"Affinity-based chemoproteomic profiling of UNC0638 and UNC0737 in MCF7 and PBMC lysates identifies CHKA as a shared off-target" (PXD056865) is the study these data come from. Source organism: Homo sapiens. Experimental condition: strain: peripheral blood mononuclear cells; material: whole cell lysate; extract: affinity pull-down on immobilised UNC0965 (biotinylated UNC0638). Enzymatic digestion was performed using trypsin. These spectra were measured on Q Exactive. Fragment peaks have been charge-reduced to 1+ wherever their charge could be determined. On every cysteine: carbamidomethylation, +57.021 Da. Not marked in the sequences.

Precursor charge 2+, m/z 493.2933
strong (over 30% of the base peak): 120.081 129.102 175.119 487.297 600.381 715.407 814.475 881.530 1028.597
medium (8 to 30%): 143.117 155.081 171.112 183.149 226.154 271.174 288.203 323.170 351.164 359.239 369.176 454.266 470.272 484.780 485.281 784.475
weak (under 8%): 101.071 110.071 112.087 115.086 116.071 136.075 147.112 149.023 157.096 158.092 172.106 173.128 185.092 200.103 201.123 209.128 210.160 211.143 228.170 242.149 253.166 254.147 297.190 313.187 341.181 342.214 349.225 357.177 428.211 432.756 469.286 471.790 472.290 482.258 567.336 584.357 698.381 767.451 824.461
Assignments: y(6) 715.407, y(5) 600.381, y(7) 814.475, y(4) 487.297, y(1) 175.119, b(3)-NH3 369.176, y(3) 359.239, precursor-NH3++ isotope 485.281, precursor-NH3++ 484.780, b(2) 271.174, y(2) 288.203, y(4)-NH3 470.272, b(2)-NH3 254.147, b(1) 172.106, b(6) 698.381, y(1)-NH3 158.092, b(6)-NH3++ 341.181, y(4)-H2O 469.286, internal DIQA 428.211, Imm-Q 101.071, internal IQA 313.187, y(3)-NH3 342.214, Imm-R-NH3 112.087, b(4)-NH3 482.258, internal IQ 242.149, b(2)-H2O 253.166, internal DIQ 357.177, internal QA 200.103
Best hit: [Carbamyl]-KVDIQALR - strong
Molecular formula: C42H76N14O13
Theoretical neutral mass: 984.5716 Da
Explained intensity: 53%
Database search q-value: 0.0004
Protein: Unconventional myosin-If (MYO1F, O00160)
Residues: 813-820
Neutral mass: 984.572 Da